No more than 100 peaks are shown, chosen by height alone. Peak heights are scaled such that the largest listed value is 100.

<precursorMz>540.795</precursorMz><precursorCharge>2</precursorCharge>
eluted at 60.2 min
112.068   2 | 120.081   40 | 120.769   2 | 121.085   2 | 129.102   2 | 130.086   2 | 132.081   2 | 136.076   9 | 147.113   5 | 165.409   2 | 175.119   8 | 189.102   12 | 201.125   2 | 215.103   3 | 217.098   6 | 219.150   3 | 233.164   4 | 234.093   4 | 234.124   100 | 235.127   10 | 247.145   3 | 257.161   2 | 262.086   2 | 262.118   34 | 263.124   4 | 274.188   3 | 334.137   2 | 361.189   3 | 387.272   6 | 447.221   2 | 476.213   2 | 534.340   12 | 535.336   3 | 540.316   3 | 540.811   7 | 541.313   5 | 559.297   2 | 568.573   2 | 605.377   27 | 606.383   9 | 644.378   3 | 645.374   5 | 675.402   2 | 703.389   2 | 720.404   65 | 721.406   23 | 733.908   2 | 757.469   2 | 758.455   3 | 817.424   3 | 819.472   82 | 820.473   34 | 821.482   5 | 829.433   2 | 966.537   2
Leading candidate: (+57.02)-GFVDAFLVR 85%; else anything else 15%
Calculated monoisotopic mass: 1079.5764 Da
Explained intensity: 83%
Cleavages seen: 8 of 8
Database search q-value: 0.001
Precursor neutral mass: 1079.575 Da
Order taken from the database: none
Peak identities: 234.12 a2; 819.47 y7; 720.40 y6; 120.08 F immonium; 262.12 b2; 820.47 y7 isotope; 605.38 y5; 721.41 y6 isotope; 534.34 y4; 235.13 a2 isotope; 606.38 y5 isotope; 175.12 y1; 387.27 y3; 821.48 y7 2nd isotope; 263.12 b2 isotope; 219.15 internal FV-CO; 361.19 b3; 247.15 internal FV; 274.19 y2; 215.10 internal VD; 966.54 y8; 121.09 F immonium isotope; 447.22 internal DAFL; 476.21 b4; 257.16 y2-NH3; 334.14 internal DAF

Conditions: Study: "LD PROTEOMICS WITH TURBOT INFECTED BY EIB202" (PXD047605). The sample was taken from Scophthalmus maximus. Protease for the digest: trypsin. The peptide ions were fragmented by HCD; the mass spectrometer was Q Exactive HF.